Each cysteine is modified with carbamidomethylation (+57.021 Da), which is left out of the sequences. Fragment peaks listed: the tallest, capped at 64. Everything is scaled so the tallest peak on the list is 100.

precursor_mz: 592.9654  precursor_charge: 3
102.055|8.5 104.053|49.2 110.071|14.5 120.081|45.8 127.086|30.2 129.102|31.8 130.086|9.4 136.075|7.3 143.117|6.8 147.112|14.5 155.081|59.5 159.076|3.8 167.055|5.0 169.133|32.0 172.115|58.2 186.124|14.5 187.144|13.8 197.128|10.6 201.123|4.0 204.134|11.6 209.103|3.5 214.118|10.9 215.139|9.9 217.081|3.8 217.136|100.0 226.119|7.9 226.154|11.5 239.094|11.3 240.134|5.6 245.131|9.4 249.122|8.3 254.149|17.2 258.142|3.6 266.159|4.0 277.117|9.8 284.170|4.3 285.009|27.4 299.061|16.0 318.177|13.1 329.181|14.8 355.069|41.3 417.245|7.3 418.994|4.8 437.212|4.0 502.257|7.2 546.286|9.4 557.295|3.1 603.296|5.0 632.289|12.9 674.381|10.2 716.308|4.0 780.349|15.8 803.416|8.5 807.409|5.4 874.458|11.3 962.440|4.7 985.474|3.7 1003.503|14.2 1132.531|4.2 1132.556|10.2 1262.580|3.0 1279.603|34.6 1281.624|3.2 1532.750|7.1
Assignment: MLGPVFEEAEKEVNGK
Estimated probability: 99%
Modifications: none
Elemental formula: C78H125N19O26S
Explained intensity: 66%
Bonds covered: 12 of 15
Neutral mass: 1775.874 Da
Interpreted peaks: 102.055 = imm(E), 104.053 = imm(M), 120.081 = imm(F), 127.086 = internal-GP-28, 129.102 = y1-18, 130.086 = y1-17, 147.112 = y1, 155.081 = internal-GP, 169.133 = internal-PV-28, 186.124 = y2-18, 197.128 = internal-PV, 204.134 = y2, 214.118 = internal-VN, 217.136 = a2, 240.134 = internal-EK-18, 245.131 = b2, 249.122 = internal-FE-28, 254.149 = internal-GPV, 258.142 = internal-EK, 277.117 = internal-FE, 318.177 = y3, 329.181 = y6-17(2+), 417.245 = y4, 502.257 = y9(2+), 546.286 = y5, 674.381 = y6, 803.416 = y7, 874.458 = y8, 1003.503 = y9, 1132.556 = y10, 1262.580 = y11-17, 1279.603 = y11, 1532.750 = y14

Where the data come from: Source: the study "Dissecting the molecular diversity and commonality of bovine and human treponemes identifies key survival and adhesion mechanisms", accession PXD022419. Experimental condition: material: cell pellet. The sample was digested using trypsin. Source instrument: Q Exactive.